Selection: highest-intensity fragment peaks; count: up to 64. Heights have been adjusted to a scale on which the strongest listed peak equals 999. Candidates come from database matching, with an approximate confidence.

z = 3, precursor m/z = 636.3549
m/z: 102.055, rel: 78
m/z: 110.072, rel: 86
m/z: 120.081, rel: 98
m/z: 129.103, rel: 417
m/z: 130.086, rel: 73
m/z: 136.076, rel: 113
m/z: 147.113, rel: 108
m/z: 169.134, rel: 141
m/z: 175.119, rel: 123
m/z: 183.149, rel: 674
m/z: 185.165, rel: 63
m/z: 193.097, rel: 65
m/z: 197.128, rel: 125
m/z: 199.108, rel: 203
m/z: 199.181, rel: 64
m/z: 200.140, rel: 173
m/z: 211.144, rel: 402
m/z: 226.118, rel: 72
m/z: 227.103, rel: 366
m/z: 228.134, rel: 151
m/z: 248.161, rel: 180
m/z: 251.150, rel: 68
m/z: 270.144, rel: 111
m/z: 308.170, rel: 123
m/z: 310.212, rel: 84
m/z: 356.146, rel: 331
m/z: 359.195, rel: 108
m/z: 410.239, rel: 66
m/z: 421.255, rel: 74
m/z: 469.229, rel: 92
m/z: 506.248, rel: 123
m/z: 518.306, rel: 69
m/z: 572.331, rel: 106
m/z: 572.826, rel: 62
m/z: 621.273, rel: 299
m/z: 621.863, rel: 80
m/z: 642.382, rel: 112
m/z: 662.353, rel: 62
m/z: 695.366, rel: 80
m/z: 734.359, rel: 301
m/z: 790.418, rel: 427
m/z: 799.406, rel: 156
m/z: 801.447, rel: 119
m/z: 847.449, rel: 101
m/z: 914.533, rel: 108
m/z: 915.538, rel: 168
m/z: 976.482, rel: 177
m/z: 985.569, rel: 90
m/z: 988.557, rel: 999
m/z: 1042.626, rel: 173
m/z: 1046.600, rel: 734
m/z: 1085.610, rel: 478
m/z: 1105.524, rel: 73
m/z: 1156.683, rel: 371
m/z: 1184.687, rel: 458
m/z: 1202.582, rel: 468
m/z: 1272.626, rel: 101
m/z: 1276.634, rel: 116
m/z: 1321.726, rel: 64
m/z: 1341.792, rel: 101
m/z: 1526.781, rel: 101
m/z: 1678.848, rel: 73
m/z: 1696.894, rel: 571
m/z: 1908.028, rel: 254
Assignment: PIVAHIWGDKPENFRK [medium]
Neutral mass: 1906.043 Da
Fragment ions:
ion	m/z
y1	147.11
y6	790.42
y10	1276.63
y11++	695.37
y12	1526.78
y13++	799.41
y14	1696.89
b2	211.14
b3	310.21
b5	518.31
y1-H2O	129.10
y1-NH3	130.09
y14-H2O	1678.85
a2	183.15
int. VAH	308.17
int. IVAH	421.26
E immonium	102.06
H immonium	110.07
F immonium	120.08

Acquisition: The sample derives from Bacillus subtilis subsp. subtilis str. 168. Sample conditions: strain: 168. Digestion protease: trypsin. Instrument used: Q Exactive.